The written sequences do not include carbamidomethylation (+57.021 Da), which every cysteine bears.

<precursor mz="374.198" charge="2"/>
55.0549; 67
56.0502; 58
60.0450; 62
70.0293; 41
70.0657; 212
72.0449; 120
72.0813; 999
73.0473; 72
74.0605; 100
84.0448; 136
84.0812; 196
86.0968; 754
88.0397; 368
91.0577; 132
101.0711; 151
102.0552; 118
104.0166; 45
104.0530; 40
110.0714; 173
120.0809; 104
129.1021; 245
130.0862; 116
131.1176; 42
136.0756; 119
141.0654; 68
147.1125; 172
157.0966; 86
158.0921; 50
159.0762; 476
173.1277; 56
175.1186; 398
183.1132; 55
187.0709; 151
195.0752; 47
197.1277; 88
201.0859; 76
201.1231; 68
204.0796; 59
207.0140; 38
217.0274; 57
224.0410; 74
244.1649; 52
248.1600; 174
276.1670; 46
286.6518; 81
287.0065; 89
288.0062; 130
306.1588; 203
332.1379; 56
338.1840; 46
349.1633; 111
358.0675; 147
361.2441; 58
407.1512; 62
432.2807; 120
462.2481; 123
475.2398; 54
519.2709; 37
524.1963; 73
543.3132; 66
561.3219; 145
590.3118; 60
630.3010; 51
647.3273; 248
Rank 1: DAEALTK
Posterior probability: 99%
PTMs: none; Chemical formula: C31H54N8O13; Calculated monoisotopic mass: 746.3810 Da; Cleavages seen: 5 of 6; Protein: Cleavage and polyadenylation specificity factor subunit 1 (Cpsf1, Q9EPU4); Location: 46-52; Taxon: Mus musculus
What each peak is: 147.1125: y1; 248.1600: y2; 361.2441: y3; 432.2807: y4; 561.3219: y5; 187.0709: b2; 129.1021: y1-H2O; 130.0862: y1-NH3; 543.3132: y5-H2O; 88.0397: a1; 159.0762: a2; 74.0605: imm T; 84.0448: imm E-H2O; 84.0812: imm K-NH3; 86.0968: imm L/I; 102.0552: imm E

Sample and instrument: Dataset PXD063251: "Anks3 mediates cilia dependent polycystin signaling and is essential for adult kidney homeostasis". Organism: Mus musculus. Sample details: strain: Pkd1 flox/flox; Pax8rtTA; TetOCre; material: primary kidney cell culture; extract: anti-Anks3 immunoprecipitate, 75 kDa gel band. Cleaved with trypsin. Measurements were performed with Q Exactive Plus as the instrument.